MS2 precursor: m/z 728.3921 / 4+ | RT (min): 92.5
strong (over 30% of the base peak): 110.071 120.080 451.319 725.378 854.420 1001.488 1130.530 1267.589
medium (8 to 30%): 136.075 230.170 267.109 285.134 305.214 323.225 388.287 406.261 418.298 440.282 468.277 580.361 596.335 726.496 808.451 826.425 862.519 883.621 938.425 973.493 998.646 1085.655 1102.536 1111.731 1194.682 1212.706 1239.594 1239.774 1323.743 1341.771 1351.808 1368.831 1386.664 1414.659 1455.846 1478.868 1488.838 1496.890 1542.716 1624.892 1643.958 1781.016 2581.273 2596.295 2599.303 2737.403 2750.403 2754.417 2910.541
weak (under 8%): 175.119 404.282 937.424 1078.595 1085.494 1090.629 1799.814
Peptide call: (tmtpro)-YQEEFEHFQQELDK(tmtpro)K(tmtpro) (very high)
PTMs: a TMTpro tag on the N-terminus, a TMTpro tag on K14 and a TMTpro tag on K15; Chemical formula: C114[13C]21H203N25[15N]6O39; Theoretical neutral mass: 2909.5381 Da; Share of listed intensity explained: 66%; Bonds covered: 13 of 14; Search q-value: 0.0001; Protein: Protein ERGIC-53 (Lman1, Q9D0F3); Protein positions: 297-311; Taxon: Mus musculus; Measured neutral mass: 2909.539 Da
Peaks accounted for:
110.07 → immonium H
120.08 → immonium F
136.08 → immonium Y
267.11 → int(EH)
285.13 → int(HF)
305.21 → cleaved tag
440.28 → a1
451.32 → y1
468.28 → b1
596.34 → b2
725.38 → b3
826.43 → a4
854.42 → b4
883.62 → y2
973.49 → a5
998.65 → y3
1001.49 → b5
1102.54 → a6
1111.73 → y4
1130.53 → b6
1239.59 → a7
1267.59 → b7
1351.81 → y6-NH3
1368.83 → y6
1386.66 → a8
1414.66 → b8
1478.87 → y7-H2O
1496.89 → y7
1542.72 → b9
1643.96 → y8
1781.02 → y9
1799.81 → b11
2910.54 → prec

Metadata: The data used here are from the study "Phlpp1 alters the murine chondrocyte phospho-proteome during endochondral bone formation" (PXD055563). Derived from Mus musculus. Recorded for this sample: material: chondrocytes; extract: total protein (unenriched); fraction: 10. The digestion used trypsin. Data acquired on Orbitrap Fusion Lumos.